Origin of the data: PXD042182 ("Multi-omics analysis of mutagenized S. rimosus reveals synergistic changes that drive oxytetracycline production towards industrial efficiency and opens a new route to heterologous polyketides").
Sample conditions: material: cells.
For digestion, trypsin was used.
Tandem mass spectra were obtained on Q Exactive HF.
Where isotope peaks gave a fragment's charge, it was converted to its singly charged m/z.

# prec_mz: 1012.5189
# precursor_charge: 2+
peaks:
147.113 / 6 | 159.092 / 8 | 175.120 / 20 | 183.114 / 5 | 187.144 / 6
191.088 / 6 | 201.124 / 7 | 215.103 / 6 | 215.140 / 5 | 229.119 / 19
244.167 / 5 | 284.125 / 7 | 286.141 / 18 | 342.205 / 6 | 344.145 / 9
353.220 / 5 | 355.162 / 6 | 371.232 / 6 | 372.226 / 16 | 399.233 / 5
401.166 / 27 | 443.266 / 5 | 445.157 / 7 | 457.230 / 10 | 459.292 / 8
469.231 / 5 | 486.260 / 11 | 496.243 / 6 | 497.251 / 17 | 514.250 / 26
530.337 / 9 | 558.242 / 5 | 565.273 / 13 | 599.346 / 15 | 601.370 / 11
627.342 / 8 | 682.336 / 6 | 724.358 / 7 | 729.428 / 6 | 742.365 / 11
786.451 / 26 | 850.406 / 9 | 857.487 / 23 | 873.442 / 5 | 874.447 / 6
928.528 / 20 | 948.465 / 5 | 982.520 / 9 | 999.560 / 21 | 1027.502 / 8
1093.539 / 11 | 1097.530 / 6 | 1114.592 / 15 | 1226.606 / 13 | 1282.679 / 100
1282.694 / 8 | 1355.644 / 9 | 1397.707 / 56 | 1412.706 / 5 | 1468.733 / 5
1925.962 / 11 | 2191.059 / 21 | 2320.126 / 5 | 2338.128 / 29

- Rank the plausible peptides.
  LDLDGIDPADAAAGGAAAGAALK
Reliability: very high

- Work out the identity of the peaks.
  147.113 [y1+] | 201.124 [a2+] | 229.119 [b2+] | 284.125 [int. DPA] | 286.141 [int. LDG] | 342.205 [b3+] | 344.145 [int. DLD] | 355.162 [int. PADA] | 401.166 [int. DLDG] | 457.230 [b4+] | 459.292 [y5+] | 486.260 [a5+] | 496.243 [b5-H2O+] | 514.250 [b5+] | 530.337 [y6+] | 599.346 [a6+] | 601.370 [y7+] | 627.342 [b6+] | 724.358 [b7-H2O+] | 729.428 [y9+] | 742.365 [b7+] | 786.451 [y10+] | 857.487 [y11+] | 928.528 [y12+] | 999.560 [y13+] | 1114.592 [y14+] | 1282.679 [y16+] | 1397.707 [y17+]

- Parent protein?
  Linear gramicidin synthase subunit B (lgrB7, A0ABY3Z138), residues 1358 to 1380.